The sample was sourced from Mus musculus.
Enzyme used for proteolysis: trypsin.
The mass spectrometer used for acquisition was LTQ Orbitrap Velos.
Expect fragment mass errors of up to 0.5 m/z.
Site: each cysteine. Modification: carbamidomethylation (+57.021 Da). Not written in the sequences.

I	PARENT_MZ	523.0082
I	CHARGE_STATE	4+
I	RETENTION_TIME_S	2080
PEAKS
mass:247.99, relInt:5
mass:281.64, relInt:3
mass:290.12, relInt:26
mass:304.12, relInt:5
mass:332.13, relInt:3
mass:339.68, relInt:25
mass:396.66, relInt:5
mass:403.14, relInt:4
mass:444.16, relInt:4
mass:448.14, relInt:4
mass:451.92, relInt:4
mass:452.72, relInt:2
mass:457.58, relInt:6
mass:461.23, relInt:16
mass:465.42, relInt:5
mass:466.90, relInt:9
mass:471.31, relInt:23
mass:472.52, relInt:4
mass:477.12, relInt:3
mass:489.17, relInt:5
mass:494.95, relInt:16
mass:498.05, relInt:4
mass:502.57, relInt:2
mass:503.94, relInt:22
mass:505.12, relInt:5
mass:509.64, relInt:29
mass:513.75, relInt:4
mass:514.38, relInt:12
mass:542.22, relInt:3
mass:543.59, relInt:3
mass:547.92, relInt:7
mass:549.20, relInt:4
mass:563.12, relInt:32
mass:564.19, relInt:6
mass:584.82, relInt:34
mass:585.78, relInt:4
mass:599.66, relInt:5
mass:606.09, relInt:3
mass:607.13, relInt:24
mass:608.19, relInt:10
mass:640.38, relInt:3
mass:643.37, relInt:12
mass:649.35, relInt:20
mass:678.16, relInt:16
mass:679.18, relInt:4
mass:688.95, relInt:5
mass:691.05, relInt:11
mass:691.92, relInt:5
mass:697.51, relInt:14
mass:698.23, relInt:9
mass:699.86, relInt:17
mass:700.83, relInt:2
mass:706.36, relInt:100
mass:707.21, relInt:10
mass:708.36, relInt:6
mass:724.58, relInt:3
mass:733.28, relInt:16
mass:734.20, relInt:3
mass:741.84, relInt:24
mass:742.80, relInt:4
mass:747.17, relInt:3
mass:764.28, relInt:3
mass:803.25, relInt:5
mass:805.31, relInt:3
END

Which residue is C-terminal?
Residue: lysine (K).

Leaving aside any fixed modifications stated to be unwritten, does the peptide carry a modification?
None.

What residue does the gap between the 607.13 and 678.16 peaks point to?
They sit 71.03 apart, and that matches alanine (A) (residue mass 71.04).

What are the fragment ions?
247.99 -> y2 +TK, 448.14 -> y4 +AE, 563.12 -> y5 +D, 691.05 -> y6 +Q, 584.82 -> y10^2, 649.35 -> y11^2 +E, 706.36 -> y12^2 +N, 471.31 -> y12^3, 741.84 -> y13^2 +A, 494.95 -> y13^3, 444.16 -> b3 +RTW, 607.13 -> b4 +Y, 678.16 -> b5 +A, 339.68 -> b5^2, 461.23 -> b7^2 +NE, 643.37 -> b10^2 +IHN, 699.86 -> b11^2 +L, 466.90 -> b11^3, 564.19 -> y5 isotope, 608.19 -> b4 isotope, 679.18 -> b5 isotope, 691.92 -> y6 isotope

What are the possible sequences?
- RTWYANEIHNLQDAETK - very strong, 99%

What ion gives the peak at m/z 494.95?
You are looking at y13^3 at m/z 494.95, which corresponds to the last 13 residues (ANEIHNLQDAETK), charge 3+.

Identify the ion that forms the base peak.
The annotation at m/z 706.36 is y12^2, which stands for the last 12 residues (NEIHNLQDAETK), charge 2+.

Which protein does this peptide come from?
Prostate and testis expressed 6 (Pate6, Q9CQB8), residues 52 to 68; it is shared, with other genes numbering 1.

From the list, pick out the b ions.
b3, b4, b5, b7, b10 and b11.